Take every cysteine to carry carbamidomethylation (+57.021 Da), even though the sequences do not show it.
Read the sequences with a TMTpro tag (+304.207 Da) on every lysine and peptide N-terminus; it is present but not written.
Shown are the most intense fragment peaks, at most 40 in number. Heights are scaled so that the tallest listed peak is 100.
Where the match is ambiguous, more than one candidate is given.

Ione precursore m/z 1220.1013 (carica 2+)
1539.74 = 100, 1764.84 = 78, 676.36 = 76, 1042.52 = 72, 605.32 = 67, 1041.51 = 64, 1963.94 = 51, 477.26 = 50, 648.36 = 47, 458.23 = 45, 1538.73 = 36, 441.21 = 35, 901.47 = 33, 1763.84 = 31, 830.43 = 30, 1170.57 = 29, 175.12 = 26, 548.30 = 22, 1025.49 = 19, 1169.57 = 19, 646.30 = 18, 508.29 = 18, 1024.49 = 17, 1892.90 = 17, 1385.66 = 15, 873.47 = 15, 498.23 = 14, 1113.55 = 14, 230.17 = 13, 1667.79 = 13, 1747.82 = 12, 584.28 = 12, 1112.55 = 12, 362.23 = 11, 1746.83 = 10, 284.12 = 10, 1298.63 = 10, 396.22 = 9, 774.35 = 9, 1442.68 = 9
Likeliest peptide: GDAGAPGAPGSQGAPGLQGMPGER
How sure: 99%
Modified residues: only the fixed ones
Molecular formula: C95[13C]7H164N30[15N]2O35S
Monoisotopic mass: 2438.1933 Da
Error: -2.2 ppm
Cleavages seen: 14 of 23
Protein: Collagen alpha-1(I) chain (COL1A1, P02452)
Location: 710-733
Protein's organism: Homo sapiens
Order taken from the database: P6-G7, P9-Q12, P15-L17, G19-M20, P21-E23
What each peak is: y1 = 175.12, y4 = 458.23, y6 = 646.30, y7 = 774.35, y10 = 1041.51, y11 = 1112.55, y12 = 1169.57, y16 = 1538.73, y19 = 1763.84, b1 = 362.23, b2 = 477.26, b3 = 548.30, b4 = 605.32, b5 = 676.36, b7 = 830.43, b8 = 901.47, y4-NH3 = 441.21, y10-NH3 = 1024.49, y19-NH3 = 1746.83, a5 = 648.36, a8 = 873.47, PGE internal = 284.12, PGLQ internal = 396.22, PGSQGA internal = 498.23, PGLQGM internal = 584.28, y10-NH3 M+1 = 1025.49, y10 M+1 = 1042.52, y11 M+1 = 1113.55, y19-NH3 M+1 = 1747.82

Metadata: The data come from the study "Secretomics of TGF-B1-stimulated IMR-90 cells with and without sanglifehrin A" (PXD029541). Sample organism: Homo sapiens. Recorded for this sample: strain: IMR-90; material: lung fibroblast culture supernatant (secretome); method: TMT multiplexed, Orbitrap Fusion Lumos; extract: tryptic peptides. Enzymatic digestion was performed using trypsin.